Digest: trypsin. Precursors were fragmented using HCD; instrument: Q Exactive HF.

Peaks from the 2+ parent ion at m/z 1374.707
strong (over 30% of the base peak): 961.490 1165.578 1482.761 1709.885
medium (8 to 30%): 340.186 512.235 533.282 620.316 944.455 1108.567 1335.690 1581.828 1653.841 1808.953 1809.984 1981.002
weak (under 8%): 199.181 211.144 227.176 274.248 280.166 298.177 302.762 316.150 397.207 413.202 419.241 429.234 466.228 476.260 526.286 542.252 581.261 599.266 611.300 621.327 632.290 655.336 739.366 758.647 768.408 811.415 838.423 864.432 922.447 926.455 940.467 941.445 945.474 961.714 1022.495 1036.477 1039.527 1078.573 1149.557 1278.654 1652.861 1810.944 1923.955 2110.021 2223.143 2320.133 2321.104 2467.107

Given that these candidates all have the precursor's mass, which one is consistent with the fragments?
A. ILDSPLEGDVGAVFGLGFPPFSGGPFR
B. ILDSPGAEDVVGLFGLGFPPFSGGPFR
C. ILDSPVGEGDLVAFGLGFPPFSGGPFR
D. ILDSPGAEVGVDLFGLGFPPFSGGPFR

Choice A (ILDSPLEGDVGAVFGLGFPPFSGGPFR). Compare the matched b and y ions: 26 for A, 17 for B, 18 for C and 16 for D.

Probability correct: 0.99
Ions assigned:
mz,ion
961.490,y(9)
1482.761,y(14)
1709.885,y(17)
1165.578,y(11)
1335.690,y(13)
1581.828,y(15)
1981.002,y(20)
512.235,internal PLEGD
1808.953,y(18)
944.455,y(9)-NH3
1108.567,y(10)
533.282,y(5)
340.186,internal PLE
620.316,y(6)
864.432,y(8)
2110.021,y(21)
1652.861,y(16)
1278.654,y(12)
397.207,internal PLEG
940.467,b(9)
2320.133,y(23)
1923.955,y(19)
1039.527,b(10)
526.286,b(5)
922.447,b(9)-H2O
1149.557,b(12)-H2O
199.181,a(2)
611.300,internal PLEGDV
211.144,internal PL
280.166,internal SPL-H2O
227.176,b(2)
768.408,b(7)
413.202,internal LDSP
429.234,b(4)
476.260,y(4)
419.241,y(3)
316.150,internal LDS
298.177,internal SPL
2223.143,y(22)